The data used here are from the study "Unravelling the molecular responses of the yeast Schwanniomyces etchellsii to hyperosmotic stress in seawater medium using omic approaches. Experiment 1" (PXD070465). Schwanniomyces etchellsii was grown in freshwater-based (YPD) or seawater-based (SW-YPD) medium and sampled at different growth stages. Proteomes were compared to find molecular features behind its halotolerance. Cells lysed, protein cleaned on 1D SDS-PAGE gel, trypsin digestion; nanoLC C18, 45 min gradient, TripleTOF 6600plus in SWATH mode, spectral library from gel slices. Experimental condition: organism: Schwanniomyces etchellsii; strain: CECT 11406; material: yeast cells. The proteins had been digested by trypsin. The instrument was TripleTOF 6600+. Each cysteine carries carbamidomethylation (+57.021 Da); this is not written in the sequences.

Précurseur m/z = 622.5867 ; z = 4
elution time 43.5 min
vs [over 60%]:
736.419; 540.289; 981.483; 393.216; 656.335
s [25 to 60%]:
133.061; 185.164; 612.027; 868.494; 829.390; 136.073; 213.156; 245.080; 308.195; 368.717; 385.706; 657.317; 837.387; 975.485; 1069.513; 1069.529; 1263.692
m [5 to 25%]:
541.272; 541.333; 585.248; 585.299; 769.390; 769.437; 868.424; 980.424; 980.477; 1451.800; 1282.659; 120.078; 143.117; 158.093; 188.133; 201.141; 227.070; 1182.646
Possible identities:
- IVPPIYNAIDQGLLDEPVFAFR: 90%
Chemical formula: C118H179N27O32
Theoretical neutral mass: 2486.3209 Da
Error: -1.3 ppm
Measured neutral mass: 2486.318 Da
Assignments:
- y4+, 540.29
- y6+ +PV, 736.42
- y6++, 368.72
- y8+ +DE, 980.48
- y11+ +GLL, 1263.69
- b2+ +IV, 213.16
- b8+, 868.49
- y1-NH3+, 158.09
- y17-H2O++, 975.49
- a2+, 185.16
- int(PPI), 308.20
- immonium F, 120.08
- immonium Y, 136.07